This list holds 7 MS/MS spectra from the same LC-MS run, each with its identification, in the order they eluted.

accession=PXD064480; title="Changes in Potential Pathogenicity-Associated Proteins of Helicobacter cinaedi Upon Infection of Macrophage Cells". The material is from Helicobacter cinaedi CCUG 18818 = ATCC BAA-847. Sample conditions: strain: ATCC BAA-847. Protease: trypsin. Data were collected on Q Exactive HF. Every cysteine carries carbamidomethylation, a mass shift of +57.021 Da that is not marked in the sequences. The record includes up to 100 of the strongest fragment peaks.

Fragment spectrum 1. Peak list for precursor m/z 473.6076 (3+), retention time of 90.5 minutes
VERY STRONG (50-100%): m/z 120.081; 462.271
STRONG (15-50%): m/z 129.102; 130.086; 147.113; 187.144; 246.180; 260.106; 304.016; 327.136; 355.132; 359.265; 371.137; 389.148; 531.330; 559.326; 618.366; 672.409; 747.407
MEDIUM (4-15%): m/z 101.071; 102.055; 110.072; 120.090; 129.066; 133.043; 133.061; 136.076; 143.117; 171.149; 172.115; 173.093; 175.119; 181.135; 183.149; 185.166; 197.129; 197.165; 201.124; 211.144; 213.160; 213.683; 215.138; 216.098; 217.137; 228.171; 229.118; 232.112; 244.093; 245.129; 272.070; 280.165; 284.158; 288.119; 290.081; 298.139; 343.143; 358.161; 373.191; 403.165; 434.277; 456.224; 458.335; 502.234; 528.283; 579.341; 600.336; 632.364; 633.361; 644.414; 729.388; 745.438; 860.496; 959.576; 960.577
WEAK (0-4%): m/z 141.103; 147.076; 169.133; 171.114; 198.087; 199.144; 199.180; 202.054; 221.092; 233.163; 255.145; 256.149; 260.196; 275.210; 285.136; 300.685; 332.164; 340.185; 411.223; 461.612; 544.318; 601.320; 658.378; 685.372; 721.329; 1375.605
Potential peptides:
1. KYGLPLECVIVK	high
Elemental formula: C66H111N15O17S
Precursor error: +0.5 ppm
Matched intensity: 47%
Organism: Helicobacter cinaedi
Order taken from the database: K1-L4
Peak identities: 147.113: y1; 246.180: y2; 359.265: y3; 458.335: y4; 618.366: y5; 747.407: y6; 860.496: y7; 462.271: b4; 559.326: b5; 280.165: b5++; 672.409: b6; 129.102: y1-H2O; 130.086: y1-NH3; 228.171: y2-H2O; 729.388: y6-H2O; 332.164: b3-NH3; 434.277: a4; 531.330: a5; 644.414: a6; 340.185: int PLE; 371.137: int ECV-H2O; 373.191: int CVI; 389.148: int ECV; 403.165: int LEC; 502.234: int LECV; 102.055: E immonium; 133.043: C(cam) immonium; 136.076: Y immonium

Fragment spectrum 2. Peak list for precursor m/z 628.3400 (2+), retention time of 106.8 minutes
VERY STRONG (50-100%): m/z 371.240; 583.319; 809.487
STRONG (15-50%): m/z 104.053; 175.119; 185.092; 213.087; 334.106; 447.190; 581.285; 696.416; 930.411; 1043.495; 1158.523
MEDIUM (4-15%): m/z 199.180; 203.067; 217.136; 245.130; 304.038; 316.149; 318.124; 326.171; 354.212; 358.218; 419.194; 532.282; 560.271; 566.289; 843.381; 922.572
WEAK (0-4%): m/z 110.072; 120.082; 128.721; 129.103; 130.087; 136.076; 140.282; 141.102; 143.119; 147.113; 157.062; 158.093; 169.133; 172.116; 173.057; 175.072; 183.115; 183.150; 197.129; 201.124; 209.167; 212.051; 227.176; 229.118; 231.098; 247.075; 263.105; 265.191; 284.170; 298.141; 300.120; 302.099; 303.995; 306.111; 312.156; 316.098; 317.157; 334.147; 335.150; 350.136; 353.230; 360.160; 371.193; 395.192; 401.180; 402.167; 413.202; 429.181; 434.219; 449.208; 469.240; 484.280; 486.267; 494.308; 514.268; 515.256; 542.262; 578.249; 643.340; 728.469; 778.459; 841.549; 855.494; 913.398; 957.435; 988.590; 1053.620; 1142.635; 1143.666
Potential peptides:
1. SDMILIPDPVR	high
Elemental formula: C55H94N14O17S
Precursor error: +1.0 ppm
Matched intensity: 65%
Organism: Helicobacter cinaedi
Order taken from the database: S1-D2, P9-V10
Peak identities: 175.119: y1; 371.240: y3; 486.267: y4; 583.319: y5; 809.487: y7; 922.572: y8; 1053.620: y9; 203.067: b2; 334.106: b3; 447.190: b4; 560.271: b5; 158.093: y1-NH3; 353.230: y3-H2O; 354.212: y3-NH3; 469.240: y4-NH3; 566.289: y5-NH3; 316.098: b3-H2O; 429.181: b4-H2O; 542.262: b5-H2O; 175.072: a2; 306.111: a3; 419.194: a4; 532.282: a5; 169.133: int PV-CO; 185.092: int PD-CO; 197.129: int PV; 199.180: int IL-CO; 213.087: int PD; 217.136: int MI-CO; 227.176: int IL; 245.130: int MI; 247.075: int DM; 312.156: int DPV; 326.171: int IPD; 358.218: int MIL; 360.160: int DMI; 104.053: M immonium

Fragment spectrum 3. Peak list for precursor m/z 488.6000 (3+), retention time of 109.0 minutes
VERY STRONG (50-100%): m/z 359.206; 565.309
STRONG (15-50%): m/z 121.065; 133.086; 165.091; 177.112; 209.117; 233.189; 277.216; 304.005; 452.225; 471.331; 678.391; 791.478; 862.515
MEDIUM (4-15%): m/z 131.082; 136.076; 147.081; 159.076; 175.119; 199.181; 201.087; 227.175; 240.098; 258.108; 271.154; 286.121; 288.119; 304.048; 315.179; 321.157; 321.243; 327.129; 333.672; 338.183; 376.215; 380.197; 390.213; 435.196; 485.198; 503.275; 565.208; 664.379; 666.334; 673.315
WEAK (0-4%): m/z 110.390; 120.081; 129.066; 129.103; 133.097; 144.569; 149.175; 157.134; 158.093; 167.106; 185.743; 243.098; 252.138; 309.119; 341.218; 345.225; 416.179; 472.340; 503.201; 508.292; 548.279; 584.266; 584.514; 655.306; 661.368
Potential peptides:
1. SAEQSVALLLNYR	high
Elemental formula: C64H106N18O21
Precursor error: +0.1 ppm
Matched intensity: 39%
Organism: Helicobacter cinaedi
Order taken from the database: S1-A2, S5-V6
Peak identities: 175.119: y1; 338.183: y2; 452.225: y3; 565.309: y4; 678.391: y5; 791.478: y6; 862.515: y7; 159.076: b2; 288.119: b3; 416.179: b4; 673.315: b7; 158.093: y1-NH3; 321.157: y2-NH3; 435.196: y3-NH3; 548.279: y4-NH3; 661.368: y5-NH3; 485.198: b5-H2O; 584.266: b6-H2O; 655.306: b7-H2O; 131.082: a2; 341.218: int LLN; 136.076: Y immonium

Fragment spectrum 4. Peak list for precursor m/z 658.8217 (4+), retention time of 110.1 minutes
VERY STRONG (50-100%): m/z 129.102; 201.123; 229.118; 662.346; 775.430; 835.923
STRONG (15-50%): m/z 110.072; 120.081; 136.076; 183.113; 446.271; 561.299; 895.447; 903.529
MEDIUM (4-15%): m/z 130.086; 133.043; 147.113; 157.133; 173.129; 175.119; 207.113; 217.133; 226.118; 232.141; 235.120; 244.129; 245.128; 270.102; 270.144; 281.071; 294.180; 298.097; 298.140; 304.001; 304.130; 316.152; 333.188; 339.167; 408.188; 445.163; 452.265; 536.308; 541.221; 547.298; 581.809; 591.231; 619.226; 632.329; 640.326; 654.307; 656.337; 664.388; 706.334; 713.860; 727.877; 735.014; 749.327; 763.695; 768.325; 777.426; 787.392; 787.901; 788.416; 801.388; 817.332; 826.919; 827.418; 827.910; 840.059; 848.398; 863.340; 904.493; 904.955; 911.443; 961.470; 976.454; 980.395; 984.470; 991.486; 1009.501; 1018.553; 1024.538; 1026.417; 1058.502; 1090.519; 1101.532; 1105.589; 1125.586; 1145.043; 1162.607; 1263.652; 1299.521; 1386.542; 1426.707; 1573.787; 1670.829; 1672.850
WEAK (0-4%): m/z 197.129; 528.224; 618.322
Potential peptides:
1. DNSNKEEYVVSEINEILHDKEK	fairly high
Elemental formula: C112H178N30O43
Precursor error: -3.3 ppm
Matched intensity: 11%
Order taken from the database: D1-E7, S11-I13, N14-L17, H18-E21
Peak identities: 147.113: y1; 656.337: y5; 1125.586: y9; 727.877: y12++; 817.332: b7; 980.395: b8; 129.102: y1-H2O; 130.086: y1-NH3; 110.072: H immonium; 136.076: Y immonium

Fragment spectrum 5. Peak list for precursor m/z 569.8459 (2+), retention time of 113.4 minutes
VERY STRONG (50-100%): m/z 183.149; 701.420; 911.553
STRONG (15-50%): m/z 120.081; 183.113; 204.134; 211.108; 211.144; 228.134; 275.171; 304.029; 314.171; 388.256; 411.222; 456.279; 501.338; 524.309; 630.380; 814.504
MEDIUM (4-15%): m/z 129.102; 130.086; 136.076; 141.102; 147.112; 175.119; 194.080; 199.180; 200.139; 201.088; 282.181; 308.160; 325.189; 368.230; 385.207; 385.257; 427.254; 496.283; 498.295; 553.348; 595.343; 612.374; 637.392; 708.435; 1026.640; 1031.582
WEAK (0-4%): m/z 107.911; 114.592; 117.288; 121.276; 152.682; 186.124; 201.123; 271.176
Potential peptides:
1. LNPIAELIAGK	high
Elemental formula: C52H91N13O15
Precursor error: +1.3 ppm
Matched intensity: 78%
Organism: Helicobacter cinaedi
Order taken from the database: L1-N2
Peak identities: 147.112: y1; 204.134: y2; 275.171: y3; 388.256: y4; 501.338: y5; 630.380: y6; 701.420: y7; 814.504: y8; 911.553: y9; 456.279: y9++; 228.134: b2; 325.189: b3; 129.102: y1-H2O; 130.086: y1-NH3; 186.124: y2-H2O; 612.374: y6-H2O; 211.108: b2-NH3; 308.160: b3-NH3; 200.139: a2; 183.149: int PI-CO; 201.088: int AE; 211.144: int PI; 282.181: int PIA; 314.171: int IAE; 411.222: int PIAE; 427.254: int IAEL; 524.309: int PIAEL; 637.392: int PIAELI

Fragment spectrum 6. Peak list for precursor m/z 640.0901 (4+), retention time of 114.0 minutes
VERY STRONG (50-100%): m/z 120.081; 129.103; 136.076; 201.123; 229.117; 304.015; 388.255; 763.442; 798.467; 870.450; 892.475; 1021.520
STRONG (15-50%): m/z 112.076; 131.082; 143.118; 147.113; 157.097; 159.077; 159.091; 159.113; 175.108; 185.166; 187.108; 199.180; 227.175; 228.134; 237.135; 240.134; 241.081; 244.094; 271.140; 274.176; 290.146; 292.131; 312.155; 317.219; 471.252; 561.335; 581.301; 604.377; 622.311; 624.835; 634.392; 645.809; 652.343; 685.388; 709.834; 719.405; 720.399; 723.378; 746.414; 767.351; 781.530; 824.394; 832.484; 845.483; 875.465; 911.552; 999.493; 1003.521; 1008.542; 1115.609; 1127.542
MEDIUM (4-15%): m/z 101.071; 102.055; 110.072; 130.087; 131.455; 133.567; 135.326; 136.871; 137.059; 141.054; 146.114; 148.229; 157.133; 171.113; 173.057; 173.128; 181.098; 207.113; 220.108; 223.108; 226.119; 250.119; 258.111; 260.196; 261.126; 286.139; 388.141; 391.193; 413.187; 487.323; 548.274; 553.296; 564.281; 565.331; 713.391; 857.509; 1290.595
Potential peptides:
1. INKDTLIIIDGAYQEFAAYKDR	high
Elemental formula: C116H181N29O36
Precursor error: +3.5 ppm
Matched intensity: 30%
Organism: Helicobacter cinaedi
Order taken from the database: I1-N2, K3-D4, T5-L6, G11-A12, Y19-K20, D21-R22
Peak identities: 290.146: y2; 581.301: y4; 652.343: y5; 723.378: y6; 870.450: y7; 999.493: y8; 1127.542: y9; 564.281: y9++; 1290.595: y10; 645.809: y10++; 709.834: y12++; 767.351: y13++; 228.134: b2; 471.252: b4; 685.388: b6; 798.467: b7; 911.552: b8; 561.335: b10-H2O++; 244.094: int DGA; 286.139: int IDG; 292.131: int GAY; 101.071: Q immonium; 102.055: E immonium; 120.081: F immonium; 136.076: Y immonium

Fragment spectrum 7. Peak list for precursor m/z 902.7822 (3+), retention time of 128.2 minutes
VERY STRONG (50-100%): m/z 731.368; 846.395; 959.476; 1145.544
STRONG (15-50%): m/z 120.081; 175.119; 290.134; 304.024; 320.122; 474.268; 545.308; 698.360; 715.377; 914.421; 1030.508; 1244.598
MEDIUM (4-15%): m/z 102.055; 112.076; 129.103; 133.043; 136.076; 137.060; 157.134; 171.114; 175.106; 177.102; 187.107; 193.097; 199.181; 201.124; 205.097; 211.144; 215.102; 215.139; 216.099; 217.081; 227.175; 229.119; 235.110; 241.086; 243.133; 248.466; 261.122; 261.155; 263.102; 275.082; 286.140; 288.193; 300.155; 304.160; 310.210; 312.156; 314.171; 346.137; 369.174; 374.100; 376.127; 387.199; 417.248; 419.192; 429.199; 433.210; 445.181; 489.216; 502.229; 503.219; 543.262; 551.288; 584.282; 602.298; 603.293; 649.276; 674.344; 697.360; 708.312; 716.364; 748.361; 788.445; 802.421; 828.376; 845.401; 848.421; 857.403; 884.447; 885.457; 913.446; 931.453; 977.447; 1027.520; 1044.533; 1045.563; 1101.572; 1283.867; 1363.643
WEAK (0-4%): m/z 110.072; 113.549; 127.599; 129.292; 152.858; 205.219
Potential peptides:
1. LLCNTLSEIGFDVVDAIDGEAGLER	high
Elemental formula: C116H188N30O42S
Precursor error: +1.1 ppm
Matched intensity: 72%
Organism: Helicobacter cinaedi
Order taken from the database: N4-T5, F11-D12
Peak identities: 175.119: y1; 304.160: y2; 417.248: y3; 474.268: y4; 545.308: y5; 674.344: y6; 731.368: y7; 846.395: y8; 959.476: y9; 1030.508: y10; 1145.544: y11; 1244.598: y12; 227.175: b2; 387.199: b3; 602.298: b5; 715.377: b6; 802.421: b7; 931.453: b8; 1044.533: b9; 1101.572: b10; 1363.643: b12; 828.376: y8-H2O; 584.282: b5-H2O; 697.360: b6-H2O; 698.360: b6-NH3; 913.446: b8-H2O; 914.421: b8-NH3; 1027.520: b9-NH3; 199.181: a2; 171.114: int IG; 177.102: int GF-CO; 187.107: int DV-CO; 201.124: int LS; 205.097: int GF; 215.102: int DV; 215.139: int TL; 216.099: int NT; 217.081: int SE; 229.119: int ID; 235.110: int FD-CO; 243.133: int EI; 263.102: int FD; 275.082: int CN; 286.140: int VDA; 300.155: int EIG; 314.171: int DVV; 320.122: int GFD; 376.127: int CNT; 419.192: int GFDV; 429.199: int DVVD; 433.210: int IGFD; 102.055: E immonium; 120.081: F immonium; 133.043: C(cam) immonium